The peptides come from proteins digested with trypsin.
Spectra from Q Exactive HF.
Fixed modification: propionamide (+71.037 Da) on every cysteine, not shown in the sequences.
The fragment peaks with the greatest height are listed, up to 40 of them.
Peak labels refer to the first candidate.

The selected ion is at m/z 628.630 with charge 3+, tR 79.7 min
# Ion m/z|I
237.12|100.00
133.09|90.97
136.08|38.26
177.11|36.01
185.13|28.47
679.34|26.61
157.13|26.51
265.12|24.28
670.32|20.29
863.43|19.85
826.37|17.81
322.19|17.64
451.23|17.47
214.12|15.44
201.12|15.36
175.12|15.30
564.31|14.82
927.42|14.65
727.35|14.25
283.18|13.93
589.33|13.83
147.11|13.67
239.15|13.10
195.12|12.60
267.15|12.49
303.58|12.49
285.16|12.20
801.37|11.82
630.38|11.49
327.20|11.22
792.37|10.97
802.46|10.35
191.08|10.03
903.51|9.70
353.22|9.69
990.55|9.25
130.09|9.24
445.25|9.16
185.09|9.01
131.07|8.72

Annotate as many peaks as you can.
y1 +R (175.12) | y2 +F (322.19) | y3 +E (451.23) | y4 +L (564.31) | y5 +D (679.34) | y6 +M(ox) (826.37) | y7 +T (927.42) | b2 +VN (214.12) | b3 +A (285.16) | y7-CH4SO (863.43) | b3-H2O (267.15)

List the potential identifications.
1. VNALDEDSLTM(ox)DLEFR, probability 99%

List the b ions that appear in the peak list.
b2 and b3.

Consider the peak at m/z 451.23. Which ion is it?
For m/z 451.23, the assignment is y3: the last 3 residues (EFR), charge 1+.

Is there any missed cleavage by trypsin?
The peptide contains none.